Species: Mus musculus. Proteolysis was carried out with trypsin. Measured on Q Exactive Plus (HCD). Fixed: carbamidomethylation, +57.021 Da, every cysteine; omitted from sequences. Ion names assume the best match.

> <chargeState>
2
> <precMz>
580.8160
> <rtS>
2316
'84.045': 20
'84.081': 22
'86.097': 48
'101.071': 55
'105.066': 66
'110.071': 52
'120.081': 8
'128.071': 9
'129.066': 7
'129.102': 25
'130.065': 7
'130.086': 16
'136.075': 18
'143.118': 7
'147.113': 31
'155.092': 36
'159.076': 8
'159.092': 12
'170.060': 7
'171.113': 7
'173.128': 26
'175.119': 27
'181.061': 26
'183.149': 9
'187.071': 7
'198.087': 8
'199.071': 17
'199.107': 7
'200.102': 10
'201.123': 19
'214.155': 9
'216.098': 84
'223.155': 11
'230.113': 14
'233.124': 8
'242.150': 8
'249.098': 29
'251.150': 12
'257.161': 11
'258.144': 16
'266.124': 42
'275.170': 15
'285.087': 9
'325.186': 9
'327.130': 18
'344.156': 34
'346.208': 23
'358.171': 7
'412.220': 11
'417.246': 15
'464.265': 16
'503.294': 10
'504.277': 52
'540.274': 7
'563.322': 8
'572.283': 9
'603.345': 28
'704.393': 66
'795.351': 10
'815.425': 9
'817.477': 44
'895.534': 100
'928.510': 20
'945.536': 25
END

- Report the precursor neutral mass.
  The value is 1159.617 Da, the product of (m/z − 1.00728) and 2.

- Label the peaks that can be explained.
  - 84.045: imm. Q-NH3
- 84.081: imm. K-NH3
- 86.097: imm. L/I
- 101.071: imm. Q
- 129.102: y1-H2O
- 130.086: y1-NH3
- 147.113: y1
- 159.076: SA internal
- 173.128: TV-CO internal
- 198.087: b2-H2O
- 199.071: b2-NH3
- 200.102: AQ internal
- 201.123: TV internal
- 214.155: QL-CO internal
- 216.098: b2
- 230.113: SAA internal
- 242.150: QL internal
- 257.161: y2-H2O
- 258.144: y2-NH3
- 275.170: y2
- 327.130: b3-NH3
- 344.156: b3
- 346.208: y3
- 358.171: SAAQ internal
- 417.246: y4
- 464.265: y9-H2O²⁺
- 504.277: y5
- 540.274: b5-H2O
- 603.345: y6
- 704.393: y7
- 815.425: b8
- 817.477: y8
- 928.510: y9-NH3
- 945.536: y9

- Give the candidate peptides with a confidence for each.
  SQQLTVSAAQK [almost certain, 99%]

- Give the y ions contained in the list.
  y1, y2, y3, y4, y5, y6, y7, y8 and y9.

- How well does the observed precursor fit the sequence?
  From the calculated m/z, 580.8171, an error of -1.9 ppm follows.